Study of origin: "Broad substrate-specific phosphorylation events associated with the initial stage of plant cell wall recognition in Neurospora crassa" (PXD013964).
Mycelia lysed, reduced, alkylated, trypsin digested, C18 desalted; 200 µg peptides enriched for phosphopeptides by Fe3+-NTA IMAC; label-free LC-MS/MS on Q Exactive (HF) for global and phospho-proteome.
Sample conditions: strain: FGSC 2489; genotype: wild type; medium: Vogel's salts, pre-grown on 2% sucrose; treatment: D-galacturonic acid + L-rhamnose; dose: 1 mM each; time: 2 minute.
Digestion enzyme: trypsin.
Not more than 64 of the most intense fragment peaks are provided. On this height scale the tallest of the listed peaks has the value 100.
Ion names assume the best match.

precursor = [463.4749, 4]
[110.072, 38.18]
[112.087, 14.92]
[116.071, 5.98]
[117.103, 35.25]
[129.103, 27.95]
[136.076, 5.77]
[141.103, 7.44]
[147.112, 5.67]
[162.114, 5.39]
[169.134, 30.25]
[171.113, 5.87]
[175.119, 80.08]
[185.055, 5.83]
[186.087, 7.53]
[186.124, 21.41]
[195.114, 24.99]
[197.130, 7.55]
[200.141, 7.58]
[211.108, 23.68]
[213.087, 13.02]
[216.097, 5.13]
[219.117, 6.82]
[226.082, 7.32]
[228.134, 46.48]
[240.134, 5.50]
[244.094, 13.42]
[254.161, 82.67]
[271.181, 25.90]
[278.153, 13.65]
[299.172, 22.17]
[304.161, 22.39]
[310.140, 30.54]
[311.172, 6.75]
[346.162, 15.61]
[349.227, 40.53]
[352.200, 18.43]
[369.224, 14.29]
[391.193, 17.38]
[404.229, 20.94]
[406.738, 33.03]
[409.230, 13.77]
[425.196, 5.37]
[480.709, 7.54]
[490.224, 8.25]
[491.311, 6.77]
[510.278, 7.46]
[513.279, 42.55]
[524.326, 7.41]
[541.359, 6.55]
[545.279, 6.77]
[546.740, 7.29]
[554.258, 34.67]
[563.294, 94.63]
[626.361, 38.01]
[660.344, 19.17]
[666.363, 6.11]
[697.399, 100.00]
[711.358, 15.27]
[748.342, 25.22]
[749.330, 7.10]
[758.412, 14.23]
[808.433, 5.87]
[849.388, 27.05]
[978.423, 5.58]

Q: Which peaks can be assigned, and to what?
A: 175.119 y1, 391.193 y3, 554.258 y4, 346.162 y5^2, 748.342 y6, 849.388 y7, 425.196 y7^2, 978.423 y8, 546.740 y9^2, 254.161 b2, 563.294 b5, 660.344 b6, 480.709 y8-18^2, 545.279 b5-18, 310.140 int PPD, 311.172 int PVN, 110.072 imm. H, 112.087 imm. R-17, 136.076 imm. Y

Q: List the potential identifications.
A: RPPPDPVNETGHYTDR (confident)

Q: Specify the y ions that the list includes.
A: y1, y3, y4, y5, y6, y7, y8 and y9.

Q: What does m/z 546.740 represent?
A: The ion observed at m/z 546.740 is y9^2. It represents the last 9 residues (NETGHYTDR), charge 2+.

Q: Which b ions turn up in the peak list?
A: b2, b5 and b6.